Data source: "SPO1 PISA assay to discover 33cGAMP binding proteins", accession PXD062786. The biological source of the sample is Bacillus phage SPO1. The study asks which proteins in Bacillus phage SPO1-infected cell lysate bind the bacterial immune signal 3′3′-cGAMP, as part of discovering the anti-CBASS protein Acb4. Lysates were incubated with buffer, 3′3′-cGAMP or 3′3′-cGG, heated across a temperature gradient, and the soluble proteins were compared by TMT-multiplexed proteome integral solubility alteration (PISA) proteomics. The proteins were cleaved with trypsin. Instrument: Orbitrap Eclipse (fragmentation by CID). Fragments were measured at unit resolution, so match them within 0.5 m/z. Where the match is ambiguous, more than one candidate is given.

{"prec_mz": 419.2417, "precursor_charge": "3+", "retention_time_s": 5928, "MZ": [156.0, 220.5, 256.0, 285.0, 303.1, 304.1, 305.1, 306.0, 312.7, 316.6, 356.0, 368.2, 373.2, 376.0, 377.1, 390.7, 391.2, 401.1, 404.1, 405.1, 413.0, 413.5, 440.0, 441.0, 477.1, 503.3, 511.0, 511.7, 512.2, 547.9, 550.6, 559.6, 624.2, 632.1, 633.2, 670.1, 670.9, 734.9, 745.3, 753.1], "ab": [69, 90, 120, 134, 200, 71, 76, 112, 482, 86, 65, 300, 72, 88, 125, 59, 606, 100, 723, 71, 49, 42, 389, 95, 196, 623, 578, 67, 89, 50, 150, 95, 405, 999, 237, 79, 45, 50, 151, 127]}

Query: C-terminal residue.
It is histidine (H).

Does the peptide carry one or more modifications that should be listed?
Yes, the peptide bears a TMTpro tag on the N-terminus.

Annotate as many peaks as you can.
y1 = 156.0, y2 = 303.1, y3 = 440.0, y3^2 = 220.5, y4 = 511.0, y4^2 = 256.0, y5 = 624.2, y5^2 = 312.7, y6 = 753.1, y6^2 = 377.1, b1 = 404.1, b2 = 503.3, b3 = 632.1, b3^2 = 316.6, b4 = 745.3, b4^2 = 373.2, b6^2 = 477.1, b7^2 = 550.6, y6-18^2 = 368.2, a1 = 376.0, y2-18 or y7^3 = 285.0, b1 13C = 405.1, y3 13C = 441.0, b3 13C = 633.2

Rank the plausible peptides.
[TMTpro]-VVELAHFH
Probability: 0.99

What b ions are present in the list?
b1, b2, b3, b4, b6 and b7.

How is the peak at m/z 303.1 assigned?
m/z 303.1 is due to y2, that is, the last 2 residues (FH), charge 1+.

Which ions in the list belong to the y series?
y1, y2, y3, y4, y5 and y6.

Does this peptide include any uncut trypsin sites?
The peptide contains none.